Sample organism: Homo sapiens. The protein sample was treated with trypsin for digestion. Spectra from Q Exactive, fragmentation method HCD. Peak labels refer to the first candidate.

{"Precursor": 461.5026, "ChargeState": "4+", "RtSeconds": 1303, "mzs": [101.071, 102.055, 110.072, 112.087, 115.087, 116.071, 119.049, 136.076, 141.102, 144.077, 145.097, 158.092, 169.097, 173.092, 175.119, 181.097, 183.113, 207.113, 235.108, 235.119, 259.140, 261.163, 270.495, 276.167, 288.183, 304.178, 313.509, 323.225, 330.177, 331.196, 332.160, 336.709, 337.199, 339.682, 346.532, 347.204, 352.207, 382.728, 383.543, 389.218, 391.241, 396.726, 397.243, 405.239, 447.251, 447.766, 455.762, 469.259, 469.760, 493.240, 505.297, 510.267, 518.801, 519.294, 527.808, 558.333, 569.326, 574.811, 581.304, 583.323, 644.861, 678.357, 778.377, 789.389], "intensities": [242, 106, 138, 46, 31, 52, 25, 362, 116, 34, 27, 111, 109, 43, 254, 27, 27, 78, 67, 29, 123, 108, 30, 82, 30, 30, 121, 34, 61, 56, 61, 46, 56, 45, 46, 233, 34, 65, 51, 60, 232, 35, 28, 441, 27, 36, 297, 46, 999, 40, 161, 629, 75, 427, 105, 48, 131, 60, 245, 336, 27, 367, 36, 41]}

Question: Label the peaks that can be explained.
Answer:
ion	m/z
y1 +R	175.119
y2 +T	276.167
y3 +A	347.204
y4 +Y	510.267
y5 +A	581.304
y6 +P	678.357
y6++	339.682
b2++ +(+304.21)-RN	288.183
b3++ +P	336.709
b4++ +H	405.239
b4+++	270.495
b5++ +E	469.760
b5+++	313.509
b6++ +V	519.294
b6+++	346.532
b7++ +Q	583.323
b7+++	389.218
y1-NH3	158.092
y2-NH3	259.140
y3-NH3	330.177
y4-NH3	493.240
y7-NH3	789.389
b2-NH3	558.333
b4-NH3++	396.726
b7-NH3++	574.811
internal-PA-CO	141.102
internal-AT-CO	145.097
internal-PA	169.097
internal-AT	173.092
internal-AY-CO	207.113
internal-AY	235.108
internal-PH	235.119
internal-PAY	332.160
imm Q	101.071
imm E	102.055
imm H	110.072
imm R-NH3	112.087
imm Y	136.076

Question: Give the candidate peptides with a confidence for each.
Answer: (+304.21)-RNPHEVQPAYATR (prob. 0.99)

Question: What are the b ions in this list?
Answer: b2, b3, b4, b5, b6 and b7.